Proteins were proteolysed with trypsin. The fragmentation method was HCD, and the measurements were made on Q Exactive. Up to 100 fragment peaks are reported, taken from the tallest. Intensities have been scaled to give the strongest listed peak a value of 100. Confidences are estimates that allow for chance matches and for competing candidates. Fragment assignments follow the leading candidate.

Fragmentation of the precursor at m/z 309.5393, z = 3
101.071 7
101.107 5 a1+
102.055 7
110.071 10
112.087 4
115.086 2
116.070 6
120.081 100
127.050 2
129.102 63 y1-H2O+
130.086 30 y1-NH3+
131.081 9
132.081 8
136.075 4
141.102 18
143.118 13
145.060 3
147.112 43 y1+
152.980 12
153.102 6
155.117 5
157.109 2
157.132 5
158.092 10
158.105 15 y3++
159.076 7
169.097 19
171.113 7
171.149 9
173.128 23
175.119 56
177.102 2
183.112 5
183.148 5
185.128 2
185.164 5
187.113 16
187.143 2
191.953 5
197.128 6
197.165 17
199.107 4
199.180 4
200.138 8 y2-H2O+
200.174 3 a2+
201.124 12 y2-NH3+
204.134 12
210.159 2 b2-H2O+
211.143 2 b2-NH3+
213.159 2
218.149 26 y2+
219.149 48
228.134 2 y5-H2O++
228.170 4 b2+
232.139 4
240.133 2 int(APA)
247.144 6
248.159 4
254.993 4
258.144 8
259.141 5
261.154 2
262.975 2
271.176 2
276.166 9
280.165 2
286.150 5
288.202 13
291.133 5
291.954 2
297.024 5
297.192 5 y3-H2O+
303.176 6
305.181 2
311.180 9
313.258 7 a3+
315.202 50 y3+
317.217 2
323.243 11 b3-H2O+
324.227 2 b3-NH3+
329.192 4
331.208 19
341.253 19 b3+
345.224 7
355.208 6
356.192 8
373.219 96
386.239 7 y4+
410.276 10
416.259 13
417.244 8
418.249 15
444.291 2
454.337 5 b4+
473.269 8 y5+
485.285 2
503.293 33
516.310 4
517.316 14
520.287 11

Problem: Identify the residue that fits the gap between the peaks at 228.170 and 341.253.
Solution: The spacing comes out at 113.083. That corresponds to leucine or isoleucine (L/I), residue mass 113.084.

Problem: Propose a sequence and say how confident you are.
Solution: KVIISAPAK
Probability: 0.99